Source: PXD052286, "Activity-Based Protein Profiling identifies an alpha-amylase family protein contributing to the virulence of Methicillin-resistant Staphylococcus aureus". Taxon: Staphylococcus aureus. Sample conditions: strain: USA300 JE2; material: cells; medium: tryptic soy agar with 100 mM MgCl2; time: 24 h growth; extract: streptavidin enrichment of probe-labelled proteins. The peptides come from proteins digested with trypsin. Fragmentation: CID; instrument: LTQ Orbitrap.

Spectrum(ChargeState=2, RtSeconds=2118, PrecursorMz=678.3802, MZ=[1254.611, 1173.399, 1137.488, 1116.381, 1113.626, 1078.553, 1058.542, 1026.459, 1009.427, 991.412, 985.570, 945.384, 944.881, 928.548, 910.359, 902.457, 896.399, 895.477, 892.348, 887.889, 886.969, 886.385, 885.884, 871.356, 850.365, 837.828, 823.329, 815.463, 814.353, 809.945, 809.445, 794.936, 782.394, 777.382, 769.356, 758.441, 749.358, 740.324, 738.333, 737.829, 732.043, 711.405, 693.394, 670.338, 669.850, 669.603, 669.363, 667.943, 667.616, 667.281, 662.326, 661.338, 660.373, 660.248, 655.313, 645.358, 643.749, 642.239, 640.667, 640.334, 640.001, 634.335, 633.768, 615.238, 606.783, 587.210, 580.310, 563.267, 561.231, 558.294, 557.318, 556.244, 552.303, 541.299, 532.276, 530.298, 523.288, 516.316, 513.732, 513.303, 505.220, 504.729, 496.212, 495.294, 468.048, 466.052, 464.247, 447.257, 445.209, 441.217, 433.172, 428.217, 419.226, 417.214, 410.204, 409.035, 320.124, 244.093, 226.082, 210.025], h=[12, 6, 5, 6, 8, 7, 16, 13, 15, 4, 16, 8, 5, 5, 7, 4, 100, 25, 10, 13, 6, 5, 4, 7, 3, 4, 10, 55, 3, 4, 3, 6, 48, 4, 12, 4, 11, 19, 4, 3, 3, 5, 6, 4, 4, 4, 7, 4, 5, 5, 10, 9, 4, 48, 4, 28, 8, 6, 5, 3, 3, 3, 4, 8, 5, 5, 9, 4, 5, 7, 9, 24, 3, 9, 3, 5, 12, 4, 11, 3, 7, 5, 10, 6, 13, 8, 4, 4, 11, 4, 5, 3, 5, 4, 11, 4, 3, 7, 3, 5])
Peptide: EIGAGIGIGDNVLK
Certainty: strong, 90%
Formula: C59H102N16O20
Monoisotopic mass: 1354.7456 Da
Matched intensity: 21%
Measured neutral mass: 1354.746 Da
Stretches of unproven order: E1-I2, G3-A4, G9-K14
Peak labels: 410.204 = b5-H2O; 428.217 = b5; 513.303 = a6; 523.288 = b6-H2O; 541.299 = b6; 557.318 = y12²⁺; 580.310 = b7-H2O; 645.358 = y6; 693.394 = b8-H2O; 711.405 = b8; 758.441 = y7; 815.463 = y8; 928.548 = y9; 985.570 = y10; 1078.553 = b12-H2O; 1113.626 = y12